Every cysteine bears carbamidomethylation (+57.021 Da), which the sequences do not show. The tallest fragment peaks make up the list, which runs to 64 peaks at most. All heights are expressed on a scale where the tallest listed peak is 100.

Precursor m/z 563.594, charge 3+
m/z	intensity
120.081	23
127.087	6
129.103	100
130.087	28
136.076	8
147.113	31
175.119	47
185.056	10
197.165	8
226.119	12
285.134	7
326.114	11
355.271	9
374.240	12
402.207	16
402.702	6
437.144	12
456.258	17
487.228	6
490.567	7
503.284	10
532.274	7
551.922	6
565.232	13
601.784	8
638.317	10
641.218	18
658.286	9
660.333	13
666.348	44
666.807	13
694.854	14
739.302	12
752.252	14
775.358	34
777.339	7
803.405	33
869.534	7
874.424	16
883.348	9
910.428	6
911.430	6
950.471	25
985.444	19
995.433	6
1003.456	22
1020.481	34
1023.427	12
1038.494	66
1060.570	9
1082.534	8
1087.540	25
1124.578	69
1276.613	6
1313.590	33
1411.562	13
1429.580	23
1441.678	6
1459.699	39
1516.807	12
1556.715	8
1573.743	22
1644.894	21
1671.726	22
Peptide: DNKEDHFHYEGGIK
Estimated confidence: near certain, 99%
Modified residues: none
Formula: C74H105N21O25
Cleavages seen: 11 of 13
Ions assigned: 129.103 = y1-H2O; 666.348 = y6; 1459.699 = y12; 1313.590 = y11-H2O; 803.405 = y7; 147.113 = y1; 130.087 = y1-NH3; 950.471 = y8; 1087.540 = y9; 120.081 = immonium F; 1429.580 = b12; 1573.743 = y13; 402.207 = y7 2+; 1411.562 = b12-H2O; 374.240 = y4; 739.302 = b6; 1023.427 = b8; 503.284 = y5; 1556.715 = y13-NH3; 601.784 = y10 2+; 136.076 = immonium Y; 995.433 = a8; 1441.678 = y12-H2O

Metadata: Material from Enterobacter cloacae was analysed. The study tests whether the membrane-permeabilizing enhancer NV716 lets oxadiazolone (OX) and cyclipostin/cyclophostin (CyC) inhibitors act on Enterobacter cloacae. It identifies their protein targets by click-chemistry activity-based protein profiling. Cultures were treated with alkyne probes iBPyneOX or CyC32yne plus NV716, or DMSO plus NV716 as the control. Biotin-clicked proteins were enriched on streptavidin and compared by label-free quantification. Conditions of this sample: strain: ATCC 23355; material: cell lysate; extract: streptavidin enrichment of click-labelled proteins. Digestion of the proteins employed trypsin. Mass spectrometer: Q Exactive Plus. Fragment m/z values are singly charged equivalents where a charge could be assigned, and as recorded otherwise.